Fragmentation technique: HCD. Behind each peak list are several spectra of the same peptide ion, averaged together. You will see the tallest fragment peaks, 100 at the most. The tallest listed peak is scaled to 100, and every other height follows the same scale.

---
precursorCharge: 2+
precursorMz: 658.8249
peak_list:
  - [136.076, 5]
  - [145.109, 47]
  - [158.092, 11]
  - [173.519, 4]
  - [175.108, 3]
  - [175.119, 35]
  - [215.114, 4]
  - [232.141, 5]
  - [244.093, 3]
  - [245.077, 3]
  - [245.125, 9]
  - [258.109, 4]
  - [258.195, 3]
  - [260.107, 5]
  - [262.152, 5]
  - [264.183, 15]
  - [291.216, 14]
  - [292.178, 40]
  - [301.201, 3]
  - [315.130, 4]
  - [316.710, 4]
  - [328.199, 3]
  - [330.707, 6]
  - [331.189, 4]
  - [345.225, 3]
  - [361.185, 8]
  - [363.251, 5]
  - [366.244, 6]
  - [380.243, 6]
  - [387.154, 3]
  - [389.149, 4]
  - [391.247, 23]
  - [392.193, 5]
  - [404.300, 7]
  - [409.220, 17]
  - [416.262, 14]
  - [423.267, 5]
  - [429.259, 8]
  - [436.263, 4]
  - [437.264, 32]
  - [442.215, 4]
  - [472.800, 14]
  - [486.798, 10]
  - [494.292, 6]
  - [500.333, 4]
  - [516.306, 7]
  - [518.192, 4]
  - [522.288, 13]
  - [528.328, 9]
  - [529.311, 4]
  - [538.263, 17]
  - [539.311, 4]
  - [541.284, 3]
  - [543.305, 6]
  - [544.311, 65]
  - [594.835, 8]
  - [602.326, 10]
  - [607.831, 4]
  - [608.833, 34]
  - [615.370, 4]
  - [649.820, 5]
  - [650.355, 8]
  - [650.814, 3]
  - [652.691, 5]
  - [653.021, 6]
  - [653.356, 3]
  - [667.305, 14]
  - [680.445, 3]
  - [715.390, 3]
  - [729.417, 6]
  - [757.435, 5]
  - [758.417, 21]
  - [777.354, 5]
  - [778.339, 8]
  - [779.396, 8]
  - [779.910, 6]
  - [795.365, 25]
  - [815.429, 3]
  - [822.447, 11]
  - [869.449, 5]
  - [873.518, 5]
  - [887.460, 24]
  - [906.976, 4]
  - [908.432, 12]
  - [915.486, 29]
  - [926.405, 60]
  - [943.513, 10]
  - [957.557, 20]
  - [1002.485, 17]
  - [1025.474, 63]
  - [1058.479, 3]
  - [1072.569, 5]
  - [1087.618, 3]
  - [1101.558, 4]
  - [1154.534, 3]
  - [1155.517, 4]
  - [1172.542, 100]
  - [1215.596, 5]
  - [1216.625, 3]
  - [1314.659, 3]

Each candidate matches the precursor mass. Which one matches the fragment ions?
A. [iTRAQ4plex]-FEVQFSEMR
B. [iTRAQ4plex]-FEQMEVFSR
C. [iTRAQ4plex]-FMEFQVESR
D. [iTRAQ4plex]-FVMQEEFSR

D, [iTRAQ4plex]-FVMQEEFSR. Ion matches (b and y): 3 for A, 6 for B, 4 for C and 13 for D.

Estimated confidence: 0.99
Peak labels: 1025.47 is y8, 926.41 is y7, 145.11 is intact tag, 292.18 is b1, 175.12 is y1, 795.37 is y6, 391.25 is b2, 409.22 is y3, 538.26 is y4, 264.18 is a1, 667.31 is y5, 522.29 is b3, 908.43 is b6, 158.09 is y1-NH3, 245.13 is y2-NH3, 779.40 is b5, 778.34 is y6-NH3, 494.29 is a3, 262.15 is y2, 363.25 is a2, 392.19 is y3-NH3, 649.82 is prec-H2O(2+), 777.35 is y6-H2O, 389.15 is MQE internal, 518.19 is MQEE internal, 387.15 is QEE internal